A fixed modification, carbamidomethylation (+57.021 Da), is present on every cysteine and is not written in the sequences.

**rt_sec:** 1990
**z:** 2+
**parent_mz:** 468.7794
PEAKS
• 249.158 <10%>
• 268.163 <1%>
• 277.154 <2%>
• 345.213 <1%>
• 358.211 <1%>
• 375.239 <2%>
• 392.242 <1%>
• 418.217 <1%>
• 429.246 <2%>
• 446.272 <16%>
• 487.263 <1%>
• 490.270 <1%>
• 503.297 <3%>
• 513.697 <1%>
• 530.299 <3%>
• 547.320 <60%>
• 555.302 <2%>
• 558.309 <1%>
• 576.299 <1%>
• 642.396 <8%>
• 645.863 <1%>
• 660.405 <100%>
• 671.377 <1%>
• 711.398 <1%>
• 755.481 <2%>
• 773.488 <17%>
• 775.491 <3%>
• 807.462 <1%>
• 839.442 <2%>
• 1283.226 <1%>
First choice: YLLTASIR (50%); or YLLTATVR (45%)
The fragments do not clearly separate these candidates.
Measured neutral mass: 935.544 Da
Interpreted peaks (top candidate):
| m/z | ion |
|---|---|
| 249.158 | a2 |
| 277.154 | b2 |
| 358.211 | y3-NH3 |
| 375.239 | y3 |
| 429.246 | y4-NH3 |
| 446.272 | y4 |
| 530.299 | y5-NH3 |
| 547.320 | y5 |
| 642.396 | y6-H2O |
| 660.405 | y6 |
| 755.481 | y7-H2O |
| 773.488 | y7 |

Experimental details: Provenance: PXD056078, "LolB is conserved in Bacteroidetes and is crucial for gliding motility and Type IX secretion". The sample material stems from Flavobacterium johnsoniae. Digestion of the proteins employed trypsin. Instrument: timsTOF Pro.